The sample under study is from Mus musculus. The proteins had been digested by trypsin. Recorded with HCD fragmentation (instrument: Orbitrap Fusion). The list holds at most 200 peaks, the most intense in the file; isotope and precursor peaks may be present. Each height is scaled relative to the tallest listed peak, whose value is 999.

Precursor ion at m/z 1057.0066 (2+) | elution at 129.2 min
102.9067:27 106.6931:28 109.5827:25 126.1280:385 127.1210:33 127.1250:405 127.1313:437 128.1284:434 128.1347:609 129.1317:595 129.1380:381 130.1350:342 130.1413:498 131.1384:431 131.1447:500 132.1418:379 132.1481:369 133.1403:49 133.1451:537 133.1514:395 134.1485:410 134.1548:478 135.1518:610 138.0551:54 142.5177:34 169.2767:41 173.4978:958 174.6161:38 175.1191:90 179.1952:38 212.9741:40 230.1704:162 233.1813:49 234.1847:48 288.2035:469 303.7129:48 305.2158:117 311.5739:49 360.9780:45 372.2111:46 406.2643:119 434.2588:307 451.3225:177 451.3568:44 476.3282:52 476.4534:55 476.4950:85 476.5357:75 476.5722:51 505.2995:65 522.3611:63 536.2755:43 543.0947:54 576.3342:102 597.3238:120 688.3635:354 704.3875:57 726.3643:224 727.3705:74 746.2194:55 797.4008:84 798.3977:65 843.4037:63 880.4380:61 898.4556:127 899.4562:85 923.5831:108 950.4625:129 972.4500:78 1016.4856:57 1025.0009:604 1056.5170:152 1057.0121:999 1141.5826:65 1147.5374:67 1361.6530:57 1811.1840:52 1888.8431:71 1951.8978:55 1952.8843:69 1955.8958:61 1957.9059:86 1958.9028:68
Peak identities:
- 126.1280: reporter
- 127.1210: reporter
- 127.1250: reporter
- 127.1313: reporter
- 128.1284: reporter
- 128.1347: reporter
- 129.1317: reporter
- 129.1380: reporter
- 130.1350: reporter
- 130.1413: reporter
- 131.1384: reporter
- 131.1447: reporter
- 132.1418: reporter
- 132.1481: reporter
- 133.1403: reporter
- 133.1451: reporter
- 133.1514: reporter
- 134.1485: reporter
- 134.1548: reporter
- 135.1518: reporter
- 175.1191: y1
- 288.2035: y2
- 305.2158: intact tag
- 406.2643: a1
- 434.2588: b1
- 505.2995: b2
- 576.3342: b3
- 688.3635: y6
- 704.3875: b4
- 950.4625: b6
- 1016.4856: y9
- 1025.0009: prec-CH4SO++
Best candidate: [TMTpro]-EAAQMDM[Oxidation]VNDGVEDLR
ID confidence: moderate
Alternative assignments: [TMTpro]-EAAQM[Oxidation]DMVNDGVEDLR (very low)
Protein: Glutathione S-transferase P 1 (Gstp1, P19157); Location: 86-101